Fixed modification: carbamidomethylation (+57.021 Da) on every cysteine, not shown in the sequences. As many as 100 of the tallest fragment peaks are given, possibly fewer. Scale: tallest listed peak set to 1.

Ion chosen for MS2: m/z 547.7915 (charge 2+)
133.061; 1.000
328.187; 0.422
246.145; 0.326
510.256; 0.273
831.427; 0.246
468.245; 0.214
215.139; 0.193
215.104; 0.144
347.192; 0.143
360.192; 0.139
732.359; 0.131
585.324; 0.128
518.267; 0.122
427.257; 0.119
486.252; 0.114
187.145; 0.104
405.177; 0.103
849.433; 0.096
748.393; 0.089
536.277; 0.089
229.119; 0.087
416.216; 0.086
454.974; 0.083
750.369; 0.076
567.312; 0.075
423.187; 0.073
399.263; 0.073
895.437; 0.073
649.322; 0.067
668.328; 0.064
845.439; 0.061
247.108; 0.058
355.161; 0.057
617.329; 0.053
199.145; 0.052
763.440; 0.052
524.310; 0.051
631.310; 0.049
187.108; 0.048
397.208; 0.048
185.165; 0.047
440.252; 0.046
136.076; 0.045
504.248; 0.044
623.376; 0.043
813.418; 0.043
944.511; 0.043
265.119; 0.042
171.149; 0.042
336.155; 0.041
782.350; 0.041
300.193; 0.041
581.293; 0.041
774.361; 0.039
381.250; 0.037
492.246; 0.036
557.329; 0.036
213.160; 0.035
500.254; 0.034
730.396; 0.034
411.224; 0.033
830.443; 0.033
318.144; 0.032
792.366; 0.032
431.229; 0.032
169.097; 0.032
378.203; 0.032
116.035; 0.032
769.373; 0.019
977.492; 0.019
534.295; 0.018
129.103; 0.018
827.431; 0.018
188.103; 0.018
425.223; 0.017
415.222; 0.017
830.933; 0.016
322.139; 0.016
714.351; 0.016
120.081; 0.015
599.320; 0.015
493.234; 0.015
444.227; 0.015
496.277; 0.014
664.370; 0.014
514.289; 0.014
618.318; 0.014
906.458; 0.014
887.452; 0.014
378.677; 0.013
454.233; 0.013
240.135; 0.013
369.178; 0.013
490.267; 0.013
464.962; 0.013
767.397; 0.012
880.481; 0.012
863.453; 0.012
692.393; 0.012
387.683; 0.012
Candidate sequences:
* VDLVSAYTLN, 99%
Mods: none | Elemental formula: C49H79N11O17 | Theoretical neutral mass: 1093.5655 Da | Precursor error: +2.7 ppm | Cleavages seen: 8 of 9 | Protein: Nuclear nucleic acid-binding protein C1D (C1D, Q13901) | Measured neutral mass: 1093.568 Da
Peak labels: 116.035 -> y1-NH3, 133.061 -> y1, 136.076 -> imm Y, 185.165 -> int LV-CO, 187.108 -> a2, 187.145 -> int TL-CO, 213.160 -> int LV, 215.104 -> b2, 215.139 -> int TL, 229.119 -> y2-NH3, 246.145 -> y2, 247.108 -> int YT-H2O, 265.119 -> int YT, 300.193 -> a3, 318.144 -> int AYT-H2O, 322.139 -> int SAY, 328.187 -> b3, 336.155 -> int AYT, 347.192 -> y3, 360.192 -> int YTL-H2O, 378.203 -> int YTL, 399.263 -> a4, 415.222 -> int DLVS, 423.187 -> int SAYT, 427.257 -> b4, 492.246 -> y4-H2O, 493.234 -> y4-NH3, 496.277 -> b5-H2O, 510.256 -> y4, 514.289 -> b5, 557.329 -> a6, 567.312 -> b6-H2O, 581.293 -> y5, 585.324 -> b6, 668.328 -> y6, 748.393 -> b7, 750.369 -> y7-NH3, 767.397 -> y7, 831.427 -> b8-H2O, 849.433 -> b8, 863.453 -> y8-NH3, 880.481 -> y8, 944.511 -> b9-H2O, 977.492 -> y9-H2O

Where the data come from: Species sampled: Homo sapiens. Fragmentation was carried out by HCD.